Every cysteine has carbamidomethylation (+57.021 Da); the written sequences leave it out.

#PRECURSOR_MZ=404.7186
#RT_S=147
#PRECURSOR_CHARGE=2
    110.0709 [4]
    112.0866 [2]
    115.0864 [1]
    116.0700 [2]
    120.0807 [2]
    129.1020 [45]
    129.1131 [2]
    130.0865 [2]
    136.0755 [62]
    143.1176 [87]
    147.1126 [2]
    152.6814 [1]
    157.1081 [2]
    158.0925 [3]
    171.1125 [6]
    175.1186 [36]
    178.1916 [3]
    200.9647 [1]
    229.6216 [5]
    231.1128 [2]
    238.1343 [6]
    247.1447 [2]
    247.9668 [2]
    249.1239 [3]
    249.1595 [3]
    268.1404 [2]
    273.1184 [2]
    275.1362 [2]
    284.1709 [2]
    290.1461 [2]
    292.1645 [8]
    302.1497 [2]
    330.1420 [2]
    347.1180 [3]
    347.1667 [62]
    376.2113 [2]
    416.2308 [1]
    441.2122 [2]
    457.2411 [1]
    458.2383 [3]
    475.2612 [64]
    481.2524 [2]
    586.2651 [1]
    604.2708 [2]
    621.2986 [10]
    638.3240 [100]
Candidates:
#1 GIYKGDR (prob. 0.99)
Modified residues: none
Molecular formula: C35H57N11O11
Matched intensity: 83%
Bond coverage: 6 of 6
Residues the ladder does not order: none
Peak assignments: imm. R-NH3 112.09; imm. R 129.11; imm. Y 136.08; a2 143.12; y1-H2O 157.11; y1-NH3 158.09; b2 171.11; y1 175.12; y4-NH3++ 229.62; y4++ 238.13; y2-NH3 273.12; y2 290.15; int. YK 292.16; y3-NH3 330.14; y3 347.17; y6++ 376.21; y4-NH3 458.24; y4 475.26; y5-NH3 621.30; y5 638.32

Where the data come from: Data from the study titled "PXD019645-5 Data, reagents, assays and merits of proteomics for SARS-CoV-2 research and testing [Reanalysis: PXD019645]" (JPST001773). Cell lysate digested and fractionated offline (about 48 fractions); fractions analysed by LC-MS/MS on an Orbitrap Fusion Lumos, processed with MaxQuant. The digestion used trypsin. Instrument used: Orbitrap Fusion Lumos.